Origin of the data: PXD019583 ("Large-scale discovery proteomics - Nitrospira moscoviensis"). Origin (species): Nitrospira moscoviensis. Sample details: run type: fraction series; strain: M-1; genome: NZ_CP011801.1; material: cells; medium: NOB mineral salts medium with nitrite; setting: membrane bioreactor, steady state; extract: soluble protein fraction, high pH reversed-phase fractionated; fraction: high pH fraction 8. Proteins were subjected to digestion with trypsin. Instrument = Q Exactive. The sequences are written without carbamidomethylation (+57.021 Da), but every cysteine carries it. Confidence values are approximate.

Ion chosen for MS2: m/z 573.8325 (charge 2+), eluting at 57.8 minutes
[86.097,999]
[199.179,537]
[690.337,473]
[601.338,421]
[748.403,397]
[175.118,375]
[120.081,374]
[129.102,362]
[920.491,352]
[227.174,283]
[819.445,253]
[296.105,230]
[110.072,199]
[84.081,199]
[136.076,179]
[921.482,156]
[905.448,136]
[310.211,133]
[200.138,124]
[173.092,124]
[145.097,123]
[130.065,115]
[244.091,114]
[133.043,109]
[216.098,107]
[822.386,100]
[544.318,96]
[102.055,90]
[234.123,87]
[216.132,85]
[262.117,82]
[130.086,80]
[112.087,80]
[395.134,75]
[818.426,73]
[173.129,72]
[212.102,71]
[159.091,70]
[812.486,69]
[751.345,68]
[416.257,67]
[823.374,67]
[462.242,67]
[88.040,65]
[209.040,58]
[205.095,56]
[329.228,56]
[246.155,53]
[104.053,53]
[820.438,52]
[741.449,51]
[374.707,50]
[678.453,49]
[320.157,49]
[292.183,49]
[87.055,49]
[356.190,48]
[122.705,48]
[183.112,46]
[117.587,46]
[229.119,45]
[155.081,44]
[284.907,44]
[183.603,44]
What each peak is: L/I immonium at 86.097, R-NH3 immonium at 112.087, F immonium at 120.081, TA-CO internal at 145.097, TA-H2O internal at 155.081, TA internal at 173.092, y1 at 175.118, a2 at 199.179, FG internal at 205.095, b2 at 227.174, y2 at 246.155, FGG internal at 262.117, b3-H2O at 310.211, TAF internal at 320.157, y8^2+ at 374.707, y4 at 416.257, y6 at 544.318, y7 at 601.338, y8 at 748.403, y9 at 819.445, y10 at 920.491
Peptide candidates: {"LLTAFGGAGLAR": "99%"}
Theoretical neutral mass: 1145.6557 Da
Intensity explained: 53%
Bond coverage: 8 of 11
Observed mass: 1145.650 Da
Order not fixed by the main ion series: G7-A8, G9-L10